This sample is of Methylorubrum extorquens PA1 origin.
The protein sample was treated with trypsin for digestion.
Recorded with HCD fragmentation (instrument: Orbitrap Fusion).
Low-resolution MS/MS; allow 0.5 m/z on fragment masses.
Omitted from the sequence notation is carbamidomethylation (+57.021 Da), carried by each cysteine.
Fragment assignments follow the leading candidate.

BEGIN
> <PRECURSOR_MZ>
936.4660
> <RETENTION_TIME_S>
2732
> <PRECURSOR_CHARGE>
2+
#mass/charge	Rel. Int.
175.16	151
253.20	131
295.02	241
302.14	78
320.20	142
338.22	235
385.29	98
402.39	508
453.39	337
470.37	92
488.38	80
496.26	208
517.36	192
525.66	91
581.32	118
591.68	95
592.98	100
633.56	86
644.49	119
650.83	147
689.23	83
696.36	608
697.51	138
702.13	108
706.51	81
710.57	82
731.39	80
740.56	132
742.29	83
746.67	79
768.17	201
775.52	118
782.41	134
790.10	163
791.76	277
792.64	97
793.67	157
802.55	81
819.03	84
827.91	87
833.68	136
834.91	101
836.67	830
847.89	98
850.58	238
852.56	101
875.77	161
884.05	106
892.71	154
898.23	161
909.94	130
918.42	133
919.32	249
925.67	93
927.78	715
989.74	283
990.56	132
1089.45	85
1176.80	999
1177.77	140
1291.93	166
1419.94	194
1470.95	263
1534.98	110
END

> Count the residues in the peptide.
It contains 16 residues.

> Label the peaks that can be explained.
1176.80 (y10) | 836.67 (y14++) | 927.78 (precursor-H2O++) | 696.36 (b6) | 402.39 (y3) | 453.39 (b4) | 1470.95 (b13) | 850.58 (y7) | 338.22 (b3) | 768.17 (y13++) | 1419.94 (y12) | 517.36 (y4) | 1291.93 (y11) | 793.67 (b7) | 175.16 (y1) | 320.20 (b3-H2O) | 1177.77 (y10 13C) | 697.51 (b6 13C) | 581.32 (b5) | 775.52 (b7-H2O) | 1534.98 (y13) | 385.29 (y3-NH3) | 710.57 (y12++) | 746.67 (y6-NH3)

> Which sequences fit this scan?
SLHDQDPTKSFVDLNR - very high

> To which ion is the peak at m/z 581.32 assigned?
The ion b5 accounts for m/z 581.32: the first 5 residues (SLHDQ), charge 1+.

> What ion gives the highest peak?
It is y10 at m/z 1176.80: the last 10 residues (PTKSFVDLNR), charge 1+.

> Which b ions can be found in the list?
b3, b4, b5, b6, b7 and b13.

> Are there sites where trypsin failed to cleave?
Cleavage was missed after K9, for a total of 1.